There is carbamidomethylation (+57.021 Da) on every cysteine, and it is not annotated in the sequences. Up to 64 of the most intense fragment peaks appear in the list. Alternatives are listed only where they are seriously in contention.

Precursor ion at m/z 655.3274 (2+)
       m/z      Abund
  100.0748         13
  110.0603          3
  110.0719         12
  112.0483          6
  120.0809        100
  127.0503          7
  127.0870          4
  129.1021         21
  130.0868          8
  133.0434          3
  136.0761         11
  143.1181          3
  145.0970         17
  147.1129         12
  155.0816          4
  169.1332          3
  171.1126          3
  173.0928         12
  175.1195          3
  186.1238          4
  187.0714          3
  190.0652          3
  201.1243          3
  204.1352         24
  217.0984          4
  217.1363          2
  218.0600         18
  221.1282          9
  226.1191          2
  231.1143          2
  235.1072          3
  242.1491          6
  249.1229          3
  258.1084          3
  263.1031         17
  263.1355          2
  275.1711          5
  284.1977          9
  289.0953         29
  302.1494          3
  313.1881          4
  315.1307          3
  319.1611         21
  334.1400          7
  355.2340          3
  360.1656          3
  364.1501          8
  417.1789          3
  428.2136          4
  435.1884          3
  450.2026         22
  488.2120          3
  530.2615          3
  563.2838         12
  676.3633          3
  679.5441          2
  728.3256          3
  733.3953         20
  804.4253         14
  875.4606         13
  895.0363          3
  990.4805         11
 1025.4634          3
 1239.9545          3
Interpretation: ATFDAAGLLMDGK, 0.99
Chemical formula: C57H92N14O19S | Precursor error: +1.4 ppm | Explained intensity: 72% | Backbone bonds with an ion: 11 of 12 | Neutral mass: 1308.640 Da
Peak identities:
- y1 +K, 147.1129
- y2 +G, 204.1352
- y3 +D, 319.1611
- y4 +M, 450.2026
- y5 +L, 563.2838
- y6 +L, 676.3633
- y7 +G, 733.3953
- y8 +A, 804.4253
- y9 +A, 875.4606
- y10 +D, 990.4805
- b2 +AT, 173.0928
- b4 +FD, 435.1884
- y1-H2O, 129.1021
- y1-NH3, 130.0868
- y2-H2O, 186.1238
- b2-H2O, 155.0816
- b3-H2O, 302.1494
- b4-H2O, 417.1789
- b5-H2O, 488.2120
- a2, 145.0970
- int GL-CO, 143.1181
- int GL, 171.1126
- int DA, 187.0714
- int TF-CO, 221.1282
- int TF-H2O, 231.1143
- int FD-CO, 235.1072
- int AGL, 242.1491
- int TF, 249.1229
- int DAA, 258.1084
- int FD, 263.1031
- int GLL, 284.1977
- int AAGL, 313.1881
- int DAAG, 315.1307
- int FDA, 334.1400
- int AGLL, 355.2340
- int TFD, 364.1501
- imm(F), 120.0809

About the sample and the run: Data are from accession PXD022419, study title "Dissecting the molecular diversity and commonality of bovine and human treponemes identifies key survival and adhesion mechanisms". Sample details: organism: Treponema pedis; material: cell pellet. Cleaved with trypsin. Measured on Q Exactive.